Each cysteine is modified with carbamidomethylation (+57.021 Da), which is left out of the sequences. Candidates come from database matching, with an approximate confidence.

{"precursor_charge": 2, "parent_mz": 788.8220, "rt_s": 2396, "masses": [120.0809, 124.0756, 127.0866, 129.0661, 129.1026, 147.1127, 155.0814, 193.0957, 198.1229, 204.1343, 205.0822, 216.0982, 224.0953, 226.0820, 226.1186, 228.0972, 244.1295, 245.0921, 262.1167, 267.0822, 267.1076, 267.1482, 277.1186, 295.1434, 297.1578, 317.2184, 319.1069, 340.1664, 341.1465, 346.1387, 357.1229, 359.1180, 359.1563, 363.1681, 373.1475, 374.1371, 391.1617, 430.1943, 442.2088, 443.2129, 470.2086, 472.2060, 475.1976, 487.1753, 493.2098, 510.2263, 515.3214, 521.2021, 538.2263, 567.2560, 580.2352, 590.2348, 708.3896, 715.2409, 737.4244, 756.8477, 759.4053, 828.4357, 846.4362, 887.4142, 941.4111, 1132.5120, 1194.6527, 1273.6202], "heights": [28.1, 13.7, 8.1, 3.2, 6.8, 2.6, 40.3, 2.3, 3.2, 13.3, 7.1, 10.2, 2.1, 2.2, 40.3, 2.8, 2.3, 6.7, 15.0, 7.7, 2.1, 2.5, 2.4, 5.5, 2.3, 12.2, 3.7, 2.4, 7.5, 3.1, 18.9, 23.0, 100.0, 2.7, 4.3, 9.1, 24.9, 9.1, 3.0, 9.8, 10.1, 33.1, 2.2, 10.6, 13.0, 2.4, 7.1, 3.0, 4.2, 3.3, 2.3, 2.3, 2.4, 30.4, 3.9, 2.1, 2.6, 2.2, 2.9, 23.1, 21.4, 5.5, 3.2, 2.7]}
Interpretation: FNEFFSQSCAPGAD (prob. 99%)
Calculated mass: 1575.6300 Da; Matched intensity: 40%; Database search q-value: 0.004; Source protein: Lactotransferrin (Ltf, P08071); Peptide ends: one end was not made by the enzyme; Stretches of unproven order: F1-N2, F5-C9, P11-G12, A13-D14
Fragment annotation:
- y4, 359.16
- int APG, 226.12
- immonium F, 120.08
- b3, 391.16
- b2, 262.12
- y5, 430.19
- b3-NH3, 374.14
- y4-H2O, 341.15
- y2, 205.08
- b2-NH3, 245.09
- b3-H2O, 373.15
- b4, 538.23
- int SCA, 319.11
- b4-NH3, 521.20
- a3, 363.17
- int APGA, 297.16

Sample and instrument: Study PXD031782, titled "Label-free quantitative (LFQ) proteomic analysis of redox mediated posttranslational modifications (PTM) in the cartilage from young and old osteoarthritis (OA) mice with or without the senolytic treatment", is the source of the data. Derived from Mus musculus. Sample conditions: strain: C57BL/6; material: knee joint cartilage; health: osteoarthritis (anterior cruciate ligament transection). Proteins were cut into peptides with trypsin. Instrument used: Q Exactive HF.